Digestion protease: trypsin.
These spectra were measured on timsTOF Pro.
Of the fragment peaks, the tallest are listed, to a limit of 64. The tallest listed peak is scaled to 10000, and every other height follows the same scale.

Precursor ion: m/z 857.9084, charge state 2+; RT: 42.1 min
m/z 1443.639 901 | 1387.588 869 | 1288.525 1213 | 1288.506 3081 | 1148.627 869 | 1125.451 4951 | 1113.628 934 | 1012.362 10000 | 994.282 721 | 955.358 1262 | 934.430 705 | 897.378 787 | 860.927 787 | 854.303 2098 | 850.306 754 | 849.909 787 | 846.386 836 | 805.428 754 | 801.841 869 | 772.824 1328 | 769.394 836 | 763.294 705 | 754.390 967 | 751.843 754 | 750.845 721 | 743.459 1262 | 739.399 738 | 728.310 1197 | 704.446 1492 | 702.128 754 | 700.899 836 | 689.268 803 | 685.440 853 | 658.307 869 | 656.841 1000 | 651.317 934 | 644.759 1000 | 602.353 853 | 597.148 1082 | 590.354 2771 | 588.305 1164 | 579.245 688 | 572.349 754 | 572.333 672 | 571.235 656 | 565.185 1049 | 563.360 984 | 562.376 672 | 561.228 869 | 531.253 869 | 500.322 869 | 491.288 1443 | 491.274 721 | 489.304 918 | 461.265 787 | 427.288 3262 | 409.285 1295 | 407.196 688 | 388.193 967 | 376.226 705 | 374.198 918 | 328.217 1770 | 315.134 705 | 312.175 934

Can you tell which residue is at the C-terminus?
K, lysine.

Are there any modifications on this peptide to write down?
Yes, it has carbamidomethylation on C9.

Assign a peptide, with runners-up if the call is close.
TILVYLGTC[Carbamidomethyl]DGDMEK
Conf.: 99%

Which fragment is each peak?
b3 = 328.217 | LVY internal = 376.226 | y3 = 407.196 | b4-H2O = 409.285 | b4 = 427.288 | ILVY internal = 489.304 | y5-H2O = 561.228 | b5-H2O = 572.349 | y5 = 579.245 | b5 = 590.354 | y11++ = 644.759 | b6-H2O = 685.440 | y13++ = 750.845 | y7 = 854.303 | y8 = 955.358 | y9 = 1012.362 | y10 = 1125.451 | y11 = 1288.525 | y12 = 1387.588

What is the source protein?
Aspartyl/glutamyl-tRNA(Asn/Gln) amidotransferase subunit B (gatB, Q9A5L1), residues 187 to 201.

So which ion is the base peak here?
The peak at m/z 1012.362 is assigned to y9, which represents the last 9 residues (GTCDGDMEK), charge 1+.

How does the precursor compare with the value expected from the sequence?
Theoretical m/z 857.9050; mass error +4.0 ppm.

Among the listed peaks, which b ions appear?
b3, b4 and b5.